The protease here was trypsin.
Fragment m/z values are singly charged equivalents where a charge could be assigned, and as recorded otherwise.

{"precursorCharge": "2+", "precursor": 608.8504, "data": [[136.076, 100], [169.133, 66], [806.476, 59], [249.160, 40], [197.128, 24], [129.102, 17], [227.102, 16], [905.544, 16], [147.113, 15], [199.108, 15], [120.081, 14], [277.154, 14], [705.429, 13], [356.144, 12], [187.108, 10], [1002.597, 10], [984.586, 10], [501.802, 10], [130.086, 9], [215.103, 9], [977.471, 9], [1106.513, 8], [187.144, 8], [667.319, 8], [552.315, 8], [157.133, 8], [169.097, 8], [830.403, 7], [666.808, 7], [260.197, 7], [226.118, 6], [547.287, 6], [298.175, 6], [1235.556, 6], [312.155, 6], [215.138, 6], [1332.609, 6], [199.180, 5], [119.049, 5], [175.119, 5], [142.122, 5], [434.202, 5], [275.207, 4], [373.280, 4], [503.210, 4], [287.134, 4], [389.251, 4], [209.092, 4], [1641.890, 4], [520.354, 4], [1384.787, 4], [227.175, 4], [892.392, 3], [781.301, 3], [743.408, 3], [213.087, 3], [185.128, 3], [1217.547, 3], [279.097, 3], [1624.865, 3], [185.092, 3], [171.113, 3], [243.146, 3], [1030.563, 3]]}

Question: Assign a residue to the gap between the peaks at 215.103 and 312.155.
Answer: The peaks are 97.052 apart, matching proline (P) with residue mass 97.053.

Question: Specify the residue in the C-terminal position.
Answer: Residue: lysine (K).

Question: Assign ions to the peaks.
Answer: {"immonium F": 120.081, "y1-H2O+": 129.102, "y1-NH3+": 130.086, "y1+": 147.113, "a2+": 187.108, "b2+": 215.103, "y2+": 260.197, "internal TGQ": 287.134, "internal PVT": 298.175, "b3+": 312.155, "y3+": 373.280, "internal TGQF": 434.202, "y9++": 501.802, "y4+": 520.354, "y6+": 705.429, "y7+": 806.476, "y8+": 905.544, "y9-H2O+": 984.586, "y9+": 1002.597}

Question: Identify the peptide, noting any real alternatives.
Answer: VDPVTGQFLLK 99%

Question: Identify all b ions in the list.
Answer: b2 and b3.

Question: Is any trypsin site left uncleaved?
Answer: Zero missed sites.

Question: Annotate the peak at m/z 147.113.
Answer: The ion observed at m/z 147.113 is y1+. It represents the last residue (K), charge 1+.

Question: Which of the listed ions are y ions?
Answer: y1, y2, y3, y4, y6, y7, y8 and y9.